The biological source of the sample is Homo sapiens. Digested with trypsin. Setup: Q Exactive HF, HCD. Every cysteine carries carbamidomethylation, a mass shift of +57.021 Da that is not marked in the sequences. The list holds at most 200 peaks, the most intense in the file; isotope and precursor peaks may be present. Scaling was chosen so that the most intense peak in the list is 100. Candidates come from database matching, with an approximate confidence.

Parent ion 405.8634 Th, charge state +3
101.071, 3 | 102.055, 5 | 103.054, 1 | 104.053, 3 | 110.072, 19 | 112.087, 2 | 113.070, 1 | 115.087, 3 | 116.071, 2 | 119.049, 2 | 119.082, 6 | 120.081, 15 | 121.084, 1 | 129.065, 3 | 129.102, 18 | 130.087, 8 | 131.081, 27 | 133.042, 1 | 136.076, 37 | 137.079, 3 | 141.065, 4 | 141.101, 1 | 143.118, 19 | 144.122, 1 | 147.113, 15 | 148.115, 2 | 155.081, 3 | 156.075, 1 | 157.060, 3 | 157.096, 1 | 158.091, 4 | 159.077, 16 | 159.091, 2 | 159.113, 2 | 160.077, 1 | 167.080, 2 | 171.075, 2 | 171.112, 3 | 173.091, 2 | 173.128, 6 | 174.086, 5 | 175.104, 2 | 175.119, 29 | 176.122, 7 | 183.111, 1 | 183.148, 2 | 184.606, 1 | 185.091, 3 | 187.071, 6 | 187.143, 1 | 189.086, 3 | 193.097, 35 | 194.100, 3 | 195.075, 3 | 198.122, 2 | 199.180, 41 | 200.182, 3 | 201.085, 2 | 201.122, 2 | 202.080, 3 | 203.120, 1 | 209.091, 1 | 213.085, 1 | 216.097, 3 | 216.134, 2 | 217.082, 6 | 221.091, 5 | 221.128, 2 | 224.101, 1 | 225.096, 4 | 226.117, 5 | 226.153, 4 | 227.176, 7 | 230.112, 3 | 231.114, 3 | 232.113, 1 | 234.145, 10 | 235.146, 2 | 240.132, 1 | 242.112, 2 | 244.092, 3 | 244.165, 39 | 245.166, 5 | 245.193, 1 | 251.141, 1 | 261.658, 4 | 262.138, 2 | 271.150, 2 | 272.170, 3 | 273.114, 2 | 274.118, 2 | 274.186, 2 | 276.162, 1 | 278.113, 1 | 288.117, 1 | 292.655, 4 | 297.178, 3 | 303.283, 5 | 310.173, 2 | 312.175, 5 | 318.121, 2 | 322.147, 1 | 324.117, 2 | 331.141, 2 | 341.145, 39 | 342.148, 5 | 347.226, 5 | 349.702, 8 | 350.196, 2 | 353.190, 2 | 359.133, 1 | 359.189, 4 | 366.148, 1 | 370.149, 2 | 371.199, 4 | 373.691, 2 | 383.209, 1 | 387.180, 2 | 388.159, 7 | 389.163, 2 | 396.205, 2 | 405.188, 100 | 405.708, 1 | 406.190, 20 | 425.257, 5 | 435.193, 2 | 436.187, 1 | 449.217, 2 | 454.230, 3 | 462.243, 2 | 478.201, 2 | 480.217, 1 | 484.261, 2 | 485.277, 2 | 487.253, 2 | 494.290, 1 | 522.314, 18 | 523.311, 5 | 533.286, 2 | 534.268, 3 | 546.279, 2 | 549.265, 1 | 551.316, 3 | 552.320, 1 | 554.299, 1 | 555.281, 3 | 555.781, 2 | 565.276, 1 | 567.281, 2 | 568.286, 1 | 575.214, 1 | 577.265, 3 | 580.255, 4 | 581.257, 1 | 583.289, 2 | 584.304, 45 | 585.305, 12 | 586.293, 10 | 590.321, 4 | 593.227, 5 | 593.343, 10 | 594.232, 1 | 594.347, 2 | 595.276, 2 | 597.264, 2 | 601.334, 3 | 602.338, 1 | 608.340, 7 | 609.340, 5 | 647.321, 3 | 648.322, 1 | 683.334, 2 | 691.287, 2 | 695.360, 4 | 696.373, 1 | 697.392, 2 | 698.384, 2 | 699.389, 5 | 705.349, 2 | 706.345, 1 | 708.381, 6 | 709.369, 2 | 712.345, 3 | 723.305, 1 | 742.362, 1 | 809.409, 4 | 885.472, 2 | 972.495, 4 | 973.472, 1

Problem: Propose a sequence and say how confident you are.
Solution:
1. GYGETDAPIHR (0.99)

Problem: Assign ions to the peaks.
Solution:
* 102.055 = imm. E
* 110.072 = imm. H
* 112.087 = imm. R-NH3
* 136.076 = imm. Y
* 137.079 = imm. Y 13C
* 158.091 = y(1)-NH3
* 175.119 = y(1)
* 176.122 = y(1) 13C
* 193.097 = a(2)
* 194.100 = a(2) 13C
* 221.091 = b(2)
* 261.658 = y(4)²⁺
* 278.113 = b(3)
* 288.117 = int(GET)
* 297.178 = y(5)²⁺
* 312.175 = y(2)
* 396.205 = y(7)-H2O²⁺
* 425.257 = y(3)
* 522.314 = y(4)
* 593.343 = y(5)
* 594.347 = y(5) 13C
* 708.381 = y(6)
* 809.409 = y(7)
Probably mixed in: SAGLPSHSSVISQHSK [z=4] - y(1) 147.113, b(2) 159.077, b(3) 216.097, y(2) 234.145, y(3) 371.199, y(5) 586.293, y(8) 885.472